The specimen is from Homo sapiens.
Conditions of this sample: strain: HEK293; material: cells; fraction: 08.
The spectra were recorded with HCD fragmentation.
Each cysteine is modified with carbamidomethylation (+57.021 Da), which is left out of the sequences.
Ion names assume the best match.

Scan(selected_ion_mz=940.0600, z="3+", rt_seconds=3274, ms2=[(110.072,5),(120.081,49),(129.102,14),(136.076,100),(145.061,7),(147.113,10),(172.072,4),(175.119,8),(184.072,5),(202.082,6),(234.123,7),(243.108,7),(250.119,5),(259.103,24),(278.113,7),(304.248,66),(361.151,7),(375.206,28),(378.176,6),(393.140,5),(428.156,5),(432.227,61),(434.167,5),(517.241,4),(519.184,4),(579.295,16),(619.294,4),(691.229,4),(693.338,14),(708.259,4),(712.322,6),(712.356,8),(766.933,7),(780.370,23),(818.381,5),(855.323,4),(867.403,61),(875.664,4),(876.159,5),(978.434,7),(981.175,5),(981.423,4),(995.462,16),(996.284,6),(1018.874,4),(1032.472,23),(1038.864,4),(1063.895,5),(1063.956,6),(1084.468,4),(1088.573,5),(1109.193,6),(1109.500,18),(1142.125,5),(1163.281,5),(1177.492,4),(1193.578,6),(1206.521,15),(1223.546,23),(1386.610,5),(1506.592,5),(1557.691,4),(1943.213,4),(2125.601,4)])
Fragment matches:
147.113,y1 +K
375.206,y3 +PM
432.227,y4 +G
579.295,y5 +F
693.338,y6 +N
780.370,y7 +S
867.403,y8 +S
995.462,y9 +Q
1109.500,y10 +N
1223.546,y11 +N
1386.610,y12 +Y
145.061,b2 +GS
259.103,b3 +N
129.102,y1-H2O
978.434,y9-NH3
1206.521,y11-NH3
172.072,internal GN
184.072,internal SN-H2O
202.082,internal SN
243.108,internal NQ
250.119,internal NY-CO
278.113,internal NY
434.167,internal DFGN
120.081,imm F
136.076,imm Y
Putative peptide: GSNFGGGGSYN[+0.9840]DFGNYNNQSSNFGPMK
P(correct): 70%
Alternatives: GSNFGGGGSYNDFGNYNNQSSNFGPMK picked at isotope +1, 15%; GSNFGGGGSYNDFGN[+0.9840]YNNQSSNFGPMK, 10%
Neutral mass: 2817.158 Da